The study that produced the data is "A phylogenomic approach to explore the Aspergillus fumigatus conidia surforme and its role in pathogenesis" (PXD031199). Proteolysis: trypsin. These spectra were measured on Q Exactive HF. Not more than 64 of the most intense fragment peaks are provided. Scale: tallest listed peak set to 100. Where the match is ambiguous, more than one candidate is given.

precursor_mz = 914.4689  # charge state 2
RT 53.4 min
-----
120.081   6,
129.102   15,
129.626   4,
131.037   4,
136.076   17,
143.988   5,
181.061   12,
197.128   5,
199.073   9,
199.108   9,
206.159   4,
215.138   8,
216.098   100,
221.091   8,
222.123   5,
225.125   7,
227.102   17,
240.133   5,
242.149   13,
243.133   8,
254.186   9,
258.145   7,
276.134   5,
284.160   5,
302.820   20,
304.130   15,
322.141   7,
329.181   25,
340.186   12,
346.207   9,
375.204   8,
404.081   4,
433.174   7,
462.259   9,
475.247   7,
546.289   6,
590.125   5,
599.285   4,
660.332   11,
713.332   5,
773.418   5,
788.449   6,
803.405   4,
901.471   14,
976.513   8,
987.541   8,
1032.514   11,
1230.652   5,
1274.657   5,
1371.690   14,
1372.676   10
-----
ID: SQLQPEIMGALNAAEQK
P(correct): 99%
Alternative assignments: n/a
Chemical formula: C77H130N22O27S
Mass error: +2.0 ppm
Cleavages seen: 10 of 16
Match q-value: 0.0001
From protein: Hydrophobic surface binding protein A-domain-containing protein (ALT_0314, A0AAN6BRX2)
Cleavage: one end was not made by the enzyme
Stretches of unproven order: S1-Q2, E6-I7, G9-A10, A14-K17
Marked peaks:
- b(2), 216.098
- b(3), 329.181
- int. PE, 227.102
- y(1)-H2O, 129.102
- y(9), 901.471
- y(13), 1371.690
- int. QL, 242.149
- int. PEI, 340.186
- y(10), 1032.514
- y(6), 660.332
- b(2)-NH3, 199.073
- int. PE-CO, 199.108
- int. EI, 243.133
- int. EI-CO, 215.138
- y(2)-NH3, 258.145
- y(4), 475.247
- int. EI-H2O, 225.125
- y(5), 546.289
- y(12), 1274.657
- y(7), 773.418
- int. PEIMGA, 599.285